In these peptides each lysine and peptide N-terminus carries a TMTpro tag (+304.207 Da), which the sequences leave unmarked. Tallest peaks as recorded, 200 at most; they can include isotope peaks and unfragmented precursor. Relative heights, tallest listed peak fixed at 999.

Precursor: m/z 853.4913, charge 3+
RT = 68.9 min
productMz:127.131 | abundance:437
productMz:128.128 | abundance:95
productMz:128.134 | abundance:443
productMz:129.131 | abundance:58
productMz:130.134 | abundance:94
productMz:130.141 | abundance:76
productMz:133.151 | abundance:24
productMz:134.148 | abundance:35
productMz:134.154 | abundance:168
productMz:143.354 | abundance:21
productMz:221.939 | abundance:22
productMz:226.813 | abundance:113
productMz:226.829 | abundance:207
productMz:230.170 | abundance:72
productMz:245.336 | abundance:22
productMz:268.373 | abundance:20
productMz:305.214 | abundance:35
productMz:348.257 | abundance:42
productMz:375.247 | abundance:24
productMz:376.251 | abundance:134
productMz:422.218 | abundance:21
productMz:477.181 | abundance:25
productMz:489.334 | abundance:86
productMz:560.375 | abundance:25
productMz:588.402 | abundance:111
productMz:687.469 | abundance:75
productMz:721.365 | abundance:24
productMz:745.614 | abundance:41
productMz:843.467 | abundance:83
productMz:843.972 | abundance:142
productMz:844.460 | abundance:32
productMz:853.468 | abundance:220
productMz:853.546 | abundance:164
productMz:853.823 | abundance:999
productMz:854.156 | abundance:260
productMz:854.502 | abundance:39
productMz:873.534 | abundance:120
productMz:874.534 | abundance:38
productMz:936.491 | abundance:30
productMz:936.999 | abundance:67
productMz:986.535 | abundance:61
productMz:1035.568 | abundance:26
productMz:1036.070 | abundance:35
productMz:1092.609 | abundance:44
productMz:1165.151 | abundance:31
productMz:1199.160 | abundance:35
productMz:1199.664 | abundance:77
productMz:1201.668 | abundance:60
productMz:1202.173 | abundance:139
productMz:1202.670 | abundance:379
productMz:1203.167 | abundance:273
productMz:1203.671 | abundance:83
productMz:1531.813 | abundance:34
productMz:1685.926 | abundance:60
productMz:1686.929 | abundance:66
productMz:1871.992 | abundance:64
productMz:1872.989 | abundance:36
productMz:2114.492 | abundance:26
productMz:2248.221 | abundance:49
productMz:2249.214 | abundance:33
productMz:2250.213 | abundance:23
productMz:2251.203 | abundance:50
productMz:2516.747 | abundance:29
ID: ALVVGEPTFGKGTVQQYR - 90%
Chemical formula: C104[13C]14H190N26[15N]4O32 | Theoretical neutral mass: 2557.4514 Da | Precursor mass error: +0.3 ppm | Bond coverage: 5 of 17 | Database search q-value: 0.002 | Observed mass: 2557.452 Da | Residues whose order the peaks leave open: G5-E6, P7-R18
Peak assignments:
mz,ion
1685.926,y12+
843.467,y12++
1871.992,y14+
936.491,y14++
1035.568,y16++
376.251,b1+
489.334,b2+
588.402,b3+
687.469,b4+
873.534,b6+
348.257,a1+
305.214,cleaved tag
127.131,tag reporter
128.128,tag reporter
128.134,tag reporter
129.131,tag reporter
130.134,tag reporter
130.141,tag reporter
133.151,tag reporter
134.148,tag reporter
134.154,tag reporter
843.972,y12++ isotope
874.534,b6+ isotope
936.999,y14++ isotope
1036.070,y16++ isotope
1686.929,y12+ isotope
1872.989,y14+ isotope

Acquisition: Digestion: trypsin. These spectra were measured on Orbitrap Fusion Lumos.